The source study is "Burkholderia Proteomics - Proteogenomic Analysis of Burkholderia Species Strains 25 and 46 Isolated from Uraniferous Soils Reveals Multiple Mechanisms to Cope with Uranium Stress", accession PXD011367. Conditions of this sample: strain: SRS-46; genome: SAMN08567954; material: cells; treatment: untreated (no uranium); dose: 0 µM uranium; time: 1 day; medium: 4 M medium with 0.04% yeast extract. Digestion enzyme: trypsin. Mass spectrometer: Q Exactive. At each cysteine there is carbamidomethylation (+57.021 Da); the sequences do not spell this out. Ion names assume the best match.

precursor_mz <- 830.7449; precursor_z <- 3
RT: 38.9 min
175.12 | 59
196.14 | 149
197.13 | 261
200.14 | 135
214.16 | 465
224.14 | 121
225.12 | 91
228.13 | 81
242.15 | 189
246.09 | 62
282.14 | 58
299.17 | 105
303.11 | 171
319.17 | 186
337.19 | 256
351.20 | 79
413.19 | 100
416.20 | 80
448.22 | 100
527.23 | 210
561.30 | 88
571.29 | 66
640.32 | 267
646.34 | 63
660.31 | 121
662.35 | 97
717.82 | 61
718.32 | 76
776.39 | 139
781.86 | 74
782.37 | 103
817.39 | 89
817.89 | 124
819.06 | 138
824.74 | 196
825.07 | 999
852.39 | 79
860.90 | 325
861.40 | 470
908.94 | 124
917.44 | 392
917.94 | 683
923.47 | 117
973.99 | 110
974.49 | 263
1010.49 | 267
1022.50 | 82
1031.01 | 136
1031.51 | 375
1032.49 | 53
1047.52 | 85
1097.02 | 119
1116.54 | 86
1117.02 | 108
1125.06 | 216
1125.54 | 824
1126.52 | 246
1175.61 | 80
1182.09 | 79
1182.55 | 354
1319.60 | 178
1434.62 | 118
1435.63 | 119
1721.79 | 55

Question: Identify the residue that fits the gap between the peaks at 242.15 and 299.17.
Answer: Gap: 57.02 | Match: glycine (G) | Residue mass: 57.02

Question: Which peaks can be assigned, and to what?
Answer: 175.12 -> y1 +R; 319.17 -> y3 +SG; 448.22 -> y4 +E; 561.30 -> y5 +L; 662.35 -> y6 +T; 776.39 -> y7 +N; 923.47 -> y8 +F; 1010.49 -> y9 +S; 1182.55 -> y11 +GD; 1319.60 -> y12 +H; 660.31 -> y12(2+); 1434.62 -> y13 +D; 717.82 -> y13(2+); 781.86 -> y14(2+) +K; 817.39 -> y15(2+) +A; 860.90 -> y16(2+) +S; 917.44 -> y17(2+) +I; 973.99 -> y18(2+) +I; 1031.01 -> y19(2+) +N; 242.15 -> b2 +QL; 299.17 -> b3 +G; 852.39 -> y16-NH3(2+); 908.94 -> y17-NH3(2+); 1022.50 -> y19-NH3(2+); 1116.54 -> y21-NH3(2+); 224.14 -> b2-H2O; 225.12 -> b2-NH3; 282.14 -> b3-NH3; 413.19 -> b4-NH3; 527.23 -> b5-NH3; 640.32 -> b6-NH3; 646.34 -> b12-NH3(2+); 214.16 -> a2; 824.74 -> prec-H2O(3+); 825.07 -> prec-NH3(3+); 200.14 -> internal AK; 228.13 -> internal NI; 246.09 -> internal MN; 303.11 -> internal GMN; 416.20 -> internal LGMN; 718.32 -> y13(2+) isotope; 782.37 -> y14(2+) isotope; 817.89 -> y15(2+) isotope; 861.40 -> y16(2+) isotope; 917.94 -> y17(2+) isotope; 1435.63 -> y13 isotope

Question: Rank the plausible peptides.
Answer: QLGMNIISAKDHGDSFNTLESGR, very high

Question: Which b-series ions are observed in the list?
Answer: b2 and b3.

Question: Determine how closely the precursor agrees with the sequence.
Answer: The mass error is +6.4 ppm, as the calculated m/z is 830.7396.